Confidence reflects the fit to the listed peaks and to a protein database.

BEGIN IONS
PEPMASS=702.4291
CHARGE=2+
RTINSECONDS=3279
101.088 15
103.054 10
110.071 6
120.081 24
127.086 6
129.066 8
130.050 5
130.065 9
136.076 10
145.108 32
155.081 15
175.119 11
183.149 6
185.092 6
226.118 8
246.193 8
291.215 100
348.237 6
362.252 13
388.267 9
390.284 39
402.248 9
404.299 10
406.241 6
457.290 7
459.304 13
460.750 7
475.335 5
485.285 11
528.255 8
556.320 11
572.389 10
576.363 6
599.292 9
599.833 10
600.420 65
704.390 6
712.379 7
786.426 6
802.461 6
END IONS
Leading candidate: [+144.1021]-VSPGAFTPLVK[+144.1021]
Conf.: 99%
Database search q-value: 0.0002
Source protein: Decorin (DCN, P07585)
Organism: Homo sapiens
Observed mass: 1402.844 Da
Residues whose order the peaks leave open: V1-G4, F6-T7, P8-L9
Marked peaks:
* 120.081 = immonium F
* 127.086 = internal-PG-CO
* 129.066 = internal-GA
* 145.108 = cleaved tag
* 155.081 = internal-PG
* 185.092 = internal-SP
* 226.118 = internal-PGA
* 291.215 = y1
* 390.284 = y2
* 457.290 = a4
* 485.285 = b4
* 556.320 = b5
* 600.420 = y4
* 786.426 = b7-H2O

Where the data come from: The sample derives from Homo sapiens. Sample conditions: material: brain vessel tissue; groups in itraq mix: control and three intracranial aneurysm subgroups (pooled). Peptides were generated by digestion with trypsin. Which instrument and fragmentation? LTQ Orbitrap and HCD.